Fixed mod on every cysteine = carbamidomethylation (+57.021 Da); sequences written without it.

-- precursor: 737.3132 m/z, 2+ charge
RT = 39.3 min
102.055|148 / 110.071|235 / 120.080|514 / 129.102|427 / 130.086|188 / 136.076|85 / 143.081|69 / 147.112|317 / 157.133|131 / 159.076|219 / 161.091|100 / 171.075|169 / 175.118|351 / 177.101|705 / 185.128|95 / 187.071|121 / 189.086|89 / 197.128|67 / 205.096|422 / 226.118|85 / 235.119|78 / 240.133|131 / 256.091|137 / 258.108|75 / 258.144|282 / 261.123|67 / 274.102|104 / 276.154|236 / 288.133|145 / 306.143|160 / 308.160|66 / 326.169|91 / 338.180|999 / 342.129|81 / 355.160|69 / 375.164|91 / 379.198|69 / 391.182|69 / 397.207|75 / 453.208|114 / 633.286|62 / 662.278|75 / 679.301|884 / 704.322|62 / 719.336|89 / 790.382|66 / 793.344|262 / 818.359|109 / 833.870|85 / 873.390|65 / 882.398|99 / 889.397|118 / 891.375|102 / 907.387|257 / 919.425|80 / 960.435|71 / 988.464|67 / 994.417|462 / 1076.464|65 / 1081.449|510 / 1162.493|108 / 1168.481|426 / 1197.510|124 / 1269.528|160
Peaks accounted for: immonium E = 102.055, immonium F = 120.080, immonium Y = 136.076, TS-28 internal = 161.091, TS-18 internal = 171.075, y(1) = 175.118, a(2) = 177.101, TS internal = 189.086, b(2) = 205.096, b(3)-18 = 288.133, b(3) = 306.143, y(2) = 338.180, PED internal = 342.129, b(4)-18 = 375.164, y(3) = 453.208, y(5)-17 = 662.278, y(5) = 679.301, y(6) = 793.344, y(7) = 907.387, y(8) = 994.417, y(9) = 1081.449, y(10) = 1168.481, y(11) = 1269.528
Peptide call: GFTSSSNNPEDYR, probability 99%
Chemical formula: C61H88N18O25
Error: -3.4 ppm
Intensity explained: 60%
Bond coverage: 10 of 12
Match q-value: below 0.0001
Precursor neutral mass: 1472.612 Da
Order not fixed by the main ion series: G1-F2, P9-E10

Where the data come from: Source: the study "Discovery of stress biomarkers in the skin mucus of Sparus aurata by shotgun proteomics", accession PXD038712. The sample was obtained from Sparus aurata. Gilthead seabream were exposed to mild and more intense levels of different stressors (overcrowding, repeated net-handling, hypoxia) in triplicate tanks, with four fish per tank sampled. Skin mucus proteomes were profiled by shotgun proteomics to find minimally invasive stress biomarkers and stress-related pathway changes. Cleaved with trypsin. The instrument used was Q Exactive.